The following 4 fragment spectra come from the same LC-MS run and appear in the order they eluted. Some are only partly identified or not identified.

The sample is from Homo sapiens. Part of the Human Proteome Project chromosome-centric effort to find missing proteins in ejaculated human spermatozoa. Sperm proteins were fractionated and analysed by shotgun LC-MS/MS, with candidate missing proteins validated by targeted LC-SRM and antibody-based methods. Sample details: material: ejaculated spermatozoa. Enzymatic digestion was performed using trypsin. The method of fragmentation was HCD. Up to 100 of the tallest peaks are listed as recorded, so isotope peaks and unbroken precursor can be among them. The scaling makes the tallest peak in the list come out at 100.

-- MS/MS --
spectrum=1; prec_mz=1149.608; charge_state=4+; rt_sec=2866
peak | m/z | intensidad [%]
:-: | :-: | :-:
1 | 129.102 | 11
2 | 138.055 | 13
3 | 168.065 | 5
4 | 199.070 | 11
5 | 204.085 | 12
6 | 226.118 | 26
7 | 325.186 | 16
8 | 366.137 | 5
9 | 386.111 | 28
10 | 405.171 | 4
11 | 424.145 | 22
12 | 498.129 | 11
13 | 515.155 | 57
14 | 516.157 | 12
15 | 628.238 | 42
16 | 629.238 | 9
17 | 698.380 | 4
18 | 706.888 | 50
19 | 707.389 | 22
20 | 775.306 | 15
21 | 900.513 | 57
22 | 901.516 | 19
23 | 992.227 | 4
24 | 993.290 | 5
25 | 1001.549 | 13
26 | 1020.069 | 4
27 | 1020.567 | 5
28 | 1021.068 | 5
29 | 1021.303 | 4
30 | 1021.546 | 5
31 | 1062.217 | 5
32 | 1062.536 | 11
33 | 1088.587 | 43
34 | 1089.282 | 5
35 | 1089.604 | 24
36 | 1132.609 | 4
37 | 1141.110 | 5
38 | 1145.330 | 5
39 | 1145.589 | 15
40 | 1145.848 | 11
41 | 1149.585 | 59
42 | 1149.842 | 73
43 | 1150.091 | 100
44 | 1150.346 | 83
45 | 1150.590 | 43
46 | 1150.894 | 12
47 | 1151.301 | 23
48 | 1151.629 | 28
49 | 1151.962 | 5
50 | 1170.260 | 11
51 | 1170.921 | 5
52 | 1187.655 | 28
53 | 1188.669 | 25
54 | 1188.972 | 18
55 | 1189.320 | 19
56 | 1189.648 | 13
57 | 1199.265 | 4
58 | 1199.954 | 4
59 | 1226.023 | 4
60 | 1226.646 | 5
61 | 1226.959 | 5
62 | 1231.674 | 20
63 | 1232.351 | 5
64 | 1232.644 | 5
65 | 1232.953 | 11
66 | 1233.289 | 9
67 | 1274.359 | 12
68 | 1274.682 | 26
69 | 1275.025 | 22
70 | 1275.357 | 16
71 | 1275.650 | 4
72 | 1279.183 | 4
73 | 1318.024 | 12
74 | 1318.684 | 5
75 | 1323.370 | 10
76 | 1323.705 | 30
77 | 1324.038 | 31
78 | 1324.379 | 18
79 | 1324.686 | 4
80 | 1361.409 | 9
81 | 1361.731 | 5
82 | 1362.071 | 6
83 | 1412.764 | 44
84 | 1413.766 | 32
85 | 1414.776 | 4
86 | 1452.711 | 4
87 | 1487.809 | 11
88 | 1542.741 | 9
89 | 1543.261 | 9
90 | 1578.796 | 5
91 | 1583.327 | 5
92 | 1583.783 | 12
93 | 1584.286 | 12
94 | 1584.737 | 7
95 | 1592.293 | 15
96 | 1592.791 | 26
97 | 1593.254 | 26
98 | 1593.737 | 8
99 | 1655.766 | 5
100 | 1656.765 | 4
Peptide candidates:
1) (pyro)-QNC(cam)ELFEQLGEYKFQNALLVRYTKKVPQVSTPTLVEVSR 0.90
Source protein: Albumin (ALB, P02768)
Position in protein: 414-452
Measured neutral mass: 4594.403 Da
Fragment annotation: 900.513 y8; 1001.549 y9; 1088.587 y10; 1187.655 y11; 1412.764 y13; 706.888 y13(2+); 1274.359 y33(3+); 1323.370 y34(3+); 386.111 b3; 515.155 b4; 628.238 b5; 775.306 b6; 1592.293 b26(2+); 1232.644 b31(3+); 698.380 y13-17(2+); 498.129 b4-17; 1583.327 b26-18(2+); 1583.783 b26-17(2+); 1145.330 prec-17(4+); 226.118 int(PQ); 325.186 int(VPQ); 405.171 int(FEQ); 516.157 b4+i; 629.238 b5+i; 707.389 y13(2+)+i; 901.516 y8+i; 1145.589 prec-17(4+)+i; 1145.848 prec-17(4+)+2i; 1188.669 y11+i; 1274.682 y33(3+)+i; 1275.025 y33(3+)+2i; 1275.357 y33(3+)+3i; 1323.705 y34(3+)+i; 1324.038 y34(3+)+2i; 1324.379 y34(3+)+3i; 1413.766 y13+i; 1414.776 y13+2i; 1584.286 b26-17(2+)+i; 1592.791 b26(2+)+i

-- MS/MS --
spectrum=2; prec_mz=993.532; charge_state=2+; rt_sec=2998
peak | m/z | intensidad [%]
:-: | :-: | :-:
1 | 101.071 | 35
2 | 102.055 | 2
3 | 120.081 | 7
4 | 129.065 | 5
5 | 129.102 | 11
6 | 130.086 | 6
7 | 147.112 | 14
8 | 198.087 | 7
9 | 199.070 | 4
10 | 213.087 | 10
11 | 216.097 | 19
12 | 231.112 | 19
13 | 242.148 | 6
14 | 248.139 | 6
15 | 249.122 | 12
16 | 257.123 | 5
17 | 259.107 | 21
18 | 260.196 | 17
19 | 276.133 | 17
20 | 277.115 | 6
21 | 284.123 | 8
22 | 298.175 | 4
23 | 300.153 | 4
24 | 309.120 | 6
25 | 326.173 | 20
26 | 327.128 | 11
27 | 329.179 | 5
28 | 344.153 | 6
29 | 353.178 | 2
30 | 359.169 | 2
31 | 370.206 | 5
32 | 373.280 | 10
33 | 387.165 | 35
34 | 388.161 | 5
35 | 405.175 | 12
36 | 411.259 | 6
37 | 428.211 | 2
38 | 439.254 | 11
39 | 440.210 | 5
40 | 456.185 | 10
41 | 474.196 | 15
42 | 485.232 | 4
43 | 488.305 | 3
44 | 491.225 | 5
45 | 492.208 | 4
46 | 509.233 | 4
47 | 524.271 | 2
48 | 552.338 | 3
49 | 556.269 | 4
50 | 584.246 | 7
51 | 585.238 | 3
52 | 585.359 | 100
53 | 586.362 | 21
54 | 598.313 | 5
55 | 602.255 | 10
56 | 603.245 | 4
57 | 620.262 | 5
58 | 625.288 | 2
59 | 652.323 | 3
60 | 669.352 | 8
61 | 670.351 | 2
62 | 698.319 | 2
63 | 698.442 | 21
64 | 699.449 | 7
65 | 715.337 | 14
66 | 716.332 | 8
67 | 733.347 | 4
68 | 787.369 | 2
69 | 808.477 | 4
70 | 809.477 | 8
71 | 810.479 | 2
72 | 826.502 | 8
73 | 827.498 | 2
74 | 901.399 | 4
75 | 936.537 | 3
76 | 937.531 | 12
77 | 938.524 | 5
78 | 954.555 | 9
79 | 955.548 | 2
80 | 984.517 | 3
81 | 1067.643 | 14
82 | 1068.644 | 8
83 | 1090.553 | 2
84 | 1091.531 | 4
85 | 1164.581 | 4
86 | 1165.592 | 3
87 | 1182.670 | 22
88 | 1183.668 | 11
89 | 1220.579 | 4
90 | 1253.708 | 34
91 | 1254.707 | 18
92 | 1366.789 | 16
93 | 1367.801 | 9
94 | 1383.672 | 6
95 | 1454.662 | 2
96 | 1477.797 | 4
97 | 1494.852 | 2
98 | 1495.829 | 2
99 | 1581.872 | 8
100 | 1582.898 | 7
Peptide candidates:
1) Q(deam)FQSQLADLQQLPDILK 0.90
2) QFQ(deam)SQLADLQQLPDILK 0.05
Source protein: Outer dense fiber protein 2 (ODF2, Q5BJF6)
Position in protein: 588-604
Measured neutral mass: 1985.049 Da
Fragment annotation (best match): 147.112 y1; 260.196 y2; 373.280 y3; 488.305 y4; 585.359 y5; 698.442 y6; 826.502 y7; 954.555 y8; 1067.643 y9; 1182.670 y10; 1253.708 y11; 1366.789 y12; 1494.852 y13; 1581.872 y14; 277.115 b2; 405.175 b3; 492.208 b4; 620.262 b5; 733.347 b6; 129.102 y1-18; 130.086 y1-17; 809.477 y7-17; 936.537 y8-18; 937.531 y8-17; 259.107 b2-18; 387.165 b3-18; 474.196 b4-18; 602.255 b5-18; 603.245 b5-17; 715.337 b6-18; 787.369 b7-17; 901.399 b8-18; 1383.672 b12-18; 102.055 a1; 249.122 a2; 984.517 prec-18(2+); 198.087 int(QS-18); 213.087 int(PD); 216.097 int(QS); 242.148 int(QL); 248.139 int(FQ-28); 257.123 int(QQ); 276.133 int(FQ); 300.153 int(LAD); 329.179 int(SQL); 344.153 int(QSQ); 370.206 int(LQQ); 428.211 int(QLAD); 439.254 int(LPDI); 485.232 int(DLQQ); 491.225 int(FQSQ); 101.071 imm Q; 120.081 imm F; 586.362 y5+i; 699.449 y6+i; 810.479 y7-17+i; 827.498 y7+i; 1068.644 y9+i; 1183.668 y10+i; 1254.707 y11+i; 1367.801 y12+i

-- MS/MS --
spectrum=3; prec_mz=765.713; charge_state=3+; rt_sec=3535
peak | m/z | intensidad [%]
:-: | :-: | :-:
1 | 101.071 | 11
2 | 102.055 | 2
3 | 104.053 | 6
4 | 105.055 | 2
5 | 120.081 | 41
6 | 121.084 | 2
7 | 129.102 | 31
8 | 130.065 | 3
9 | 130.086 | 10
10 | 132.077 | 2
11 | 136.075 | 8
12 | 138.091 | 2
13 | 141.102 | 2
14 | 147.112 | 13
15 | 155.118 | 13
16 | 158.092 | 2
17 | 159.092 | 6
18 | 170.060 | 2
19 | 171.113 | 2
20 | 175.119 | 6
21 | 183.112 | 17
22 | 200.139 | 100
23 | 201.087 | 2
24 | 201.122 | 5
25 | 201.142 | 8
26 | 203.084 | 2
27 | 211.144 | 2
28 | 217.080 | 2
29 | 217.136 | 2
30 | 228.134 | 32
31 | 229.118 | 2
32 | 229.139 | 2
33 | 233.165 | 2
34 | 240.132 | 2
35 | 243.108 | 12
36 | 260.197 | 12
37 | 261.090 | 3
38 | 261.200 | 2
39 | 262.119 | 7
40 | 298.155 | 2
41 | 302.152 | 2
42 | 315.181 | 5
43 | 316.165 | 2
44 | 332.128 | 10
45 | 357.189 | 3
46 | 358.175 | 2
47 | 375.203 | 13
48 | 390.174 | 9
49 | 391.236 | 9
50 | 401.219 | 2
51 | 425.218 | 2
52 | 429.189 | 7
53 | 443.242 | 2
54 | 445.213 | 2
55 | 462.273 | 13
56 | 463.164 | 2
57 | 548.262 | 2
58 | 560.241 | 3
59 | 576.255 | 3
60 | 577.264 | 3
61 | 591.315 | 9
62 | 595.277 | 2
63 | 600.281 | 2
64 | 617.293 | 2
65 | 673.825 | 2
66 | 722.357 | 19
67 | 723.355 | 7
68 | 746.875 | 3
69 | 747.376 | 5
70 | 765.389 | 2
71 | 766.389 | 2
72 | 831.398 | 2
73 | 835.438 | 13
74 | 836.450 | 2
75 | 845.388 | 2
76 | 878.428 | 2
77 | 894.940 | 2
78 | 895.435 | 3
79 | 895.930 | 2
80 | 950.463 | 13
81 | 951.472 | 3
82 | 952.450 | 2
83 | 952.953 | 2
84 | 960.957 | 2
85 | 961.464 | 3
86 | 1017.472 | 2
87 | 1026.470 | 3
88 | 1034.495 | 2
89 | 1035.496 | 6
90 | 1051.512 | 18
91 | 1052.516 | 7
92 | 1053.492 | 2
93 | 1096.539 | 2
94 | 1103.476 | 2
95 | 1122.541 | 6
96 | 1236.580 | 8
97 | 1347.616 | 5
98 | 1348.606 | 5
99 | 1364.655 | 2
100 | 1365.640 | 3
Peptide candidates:
1) NLFNQWKQNATDIMEAMLK 0.99
Source protein: A-kinase anchor protein 4 (AKAP4, Q5JQC9)
Position in protein: 410-428
Measured neutral mass: 2294.117 Da
Fragment annotation: 147.112 y1; 260.197 y2; 391.236 y3; 462.273 y4; 591.315 y5; 722.357 y6; 835.438 y7; 950.463 y8; 1051.512 y9; 1122.541 y10; 1236.580 y11; 1364.655 y12; 746.875 y13(2+); 960.957 y16(2+); 1034.495 y17(2+); 228.134 b2; 375.203 b3; 617.293 b5; 129.102 y1-18; 130.086 y1-17; 1347.616 y12-17; 673.825 y12-18(2+); 831.398 y14-17(2+); 894.940 y15-18(2+); 895.435 y15-17(2+); 952.450 y16-17(2+); 357.189 b3-18; 358.175 b3-17; 600.281 b5-17; 200.139 a2; 201.087 int(EA); 201.122 int(DI-28); 203.084 int(AM); 217.080 int(TD); 229.118 int(DI); 243.108 int(NQ); 261.090 int(ME); 262.119 int(FN); 315.181 int(WK); 316.165 int(AML); 332.128 int(MEA); 390.174 int(FNQ); 429.189 int(NQW); 443.242 int(QWK); 445.213 int(IMEA); 463.164 int(MEAM); 576.255 int(FNQW); 101.071 imm Q; 102.055 imm E; 104.053 imm M; 120.081 imm F; 159.092 imm W; 105.055 imm M+i; 121.084 imm F+i; 201.142 a2+i; 229.139 b2+i; 261.200 y2+i; 723.355 y6+i; 747.376 y13(2+)+i; 895.930 y15-17(2+)+i; 951.472 y8+i; 952.953 y16-17(2+)+i; 961.464 y16(2+)+i; 1052.516 y9+i

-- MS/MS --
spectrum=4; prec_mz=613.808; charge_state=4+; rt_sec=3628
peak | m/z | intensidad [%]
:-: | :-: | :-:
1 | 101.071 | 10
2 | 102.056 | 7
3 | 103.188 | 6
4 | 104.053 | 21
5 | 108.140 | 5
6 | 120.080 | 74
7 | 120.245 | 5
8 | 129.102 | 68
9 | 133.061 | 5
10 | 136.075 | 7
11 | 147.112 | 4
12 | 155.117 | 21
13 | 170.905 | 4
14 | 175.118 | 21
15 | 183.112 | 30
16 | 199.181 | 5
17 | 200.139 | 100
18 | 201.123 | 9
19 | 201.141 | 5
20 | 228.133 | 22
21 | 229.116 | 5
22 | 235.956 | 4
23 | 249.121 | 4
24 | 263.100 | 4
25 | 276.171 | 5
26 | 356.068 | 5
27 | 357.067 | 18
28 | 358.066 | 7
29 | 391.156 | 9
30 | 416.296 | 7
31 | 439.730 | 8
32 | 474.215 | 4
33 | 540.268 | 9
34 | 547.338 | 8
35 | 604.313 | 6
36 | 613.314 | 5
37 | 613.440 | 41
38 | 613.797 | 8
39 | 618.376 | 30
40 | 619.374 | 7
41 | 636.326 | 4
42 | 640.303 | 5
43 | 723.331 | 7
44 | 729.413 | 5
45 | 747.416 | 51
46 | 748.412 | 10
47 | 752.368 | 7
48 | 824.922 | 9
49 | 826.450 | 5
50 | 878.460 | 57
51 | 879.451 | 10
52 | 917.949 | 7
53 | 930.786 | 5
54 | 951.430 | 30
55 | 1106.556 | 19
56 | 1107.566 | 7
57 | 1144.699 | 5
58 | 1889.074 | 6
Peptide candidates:
1) NLFN(deam)QWKQNATDIMEAMLKR 0.50
2) NLFNQ(deam)WKQNATDIMEAMLKR 0.30
3) N(deam)LFNQWKQNATDIMEAMLKR 0.10
Source protein: A-kinase anchor protein 4 (AKAP4, Q5JQC9)
Position in protein: 410-429
Measured neutral mass: 2451.203 Da
Fragment annotation (best match): 175.118 y1; 416.296 y3; 547.338 y4; 618.376 y5; 747.416 y6; 878.460 y7; 439.730 y7(2+); 1106.556 y9; 604.313 y10(2+); 824.922 y14(2+); 917.949 y15(2+); 228.133 b2; 729.413 y6-18; 752.368 y13-17(2+); 200.139 a2; 201.123 int(DI-28); 229.116 int(DI); 263.100 int(FN(deam)); 391.156 int(FN(deam)Q); 101.071 imm Q; 102.056 imm E; 104.053 imm M; 120.080 imm F; 201.141 a2+i; 619.374 y5+i; 1107.566 y9+i